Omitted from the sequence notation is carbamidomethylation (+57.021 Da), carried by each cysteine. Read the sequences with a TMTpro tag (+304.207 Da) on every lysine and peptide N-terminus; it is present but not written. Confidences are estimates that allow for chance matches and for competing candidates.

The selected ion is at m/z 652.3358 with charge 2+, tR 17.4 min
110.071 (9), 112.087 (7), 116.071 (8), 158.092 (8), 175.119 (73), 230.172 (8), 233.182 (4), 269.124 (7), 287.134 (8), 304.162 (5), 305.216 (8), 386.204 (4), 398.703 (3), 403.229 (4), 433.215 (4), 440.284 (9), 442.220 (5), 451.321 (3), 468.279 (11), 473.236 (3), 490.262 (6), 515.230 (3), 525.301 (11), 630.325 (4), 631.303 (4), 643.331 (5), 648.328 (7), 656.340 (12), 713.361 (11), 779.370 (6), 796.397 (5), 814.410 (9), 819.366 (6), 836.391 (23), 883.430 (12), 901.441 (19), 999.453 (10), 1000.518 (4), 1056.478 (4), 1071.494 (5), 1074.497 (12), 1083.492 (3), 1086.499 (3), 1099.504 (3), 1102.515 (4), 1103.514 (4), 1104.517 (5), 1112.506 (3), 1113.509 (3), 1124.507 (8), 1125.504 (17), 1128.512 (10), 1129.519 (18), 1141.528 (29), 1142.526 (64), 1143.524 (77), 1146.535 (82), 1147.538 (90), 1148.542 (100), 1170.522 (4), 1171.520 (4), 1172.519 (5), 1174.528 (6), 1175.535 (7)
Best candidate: YGMGTSVER
Match probability: 0.99
Modified residues: only the fixed ones
Elemental formula: C49[13C]7H91N13[15N]2O18S
Theoretical neutral mass: 1302.6563 Da
Error: +0.6 ppm
Bonds covered: 8 of 8
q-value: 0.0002
Protein's organism: Homo sapiens
Annotated peaks: 175.12 y1, 836.39 y8, 901.44 b6, 656.34 b3, 883.43 b6-H2O, 468.28 b1, 713.36 b4, 525.30 b2, 814.41 b5, 440.28 a1, 287.13 y2-NH3, 158.09 y1-NH3, 305.22 tag ion, 648.33 y6, 112.09 immonium R-NH3, 490.26 y4, 819.37 y8-NH3, 779.37 y7, 796.40 b5-H2O, 643.33 prec-H2O^2+, 304.16 y2, 1000.52 b7, 403.23 y3, 630.33 y6-H2O, 386.20 y3-NH3, 631.30 y6-NH3, 473.24 y4-NH3

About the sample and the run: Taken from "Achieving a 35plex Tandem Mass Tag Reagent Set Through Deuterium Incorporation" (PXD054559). Sample origin: Homo sapiens. Sample details: material: cells. The sample was digested using trypsin. Method used for fragmentation: HCD.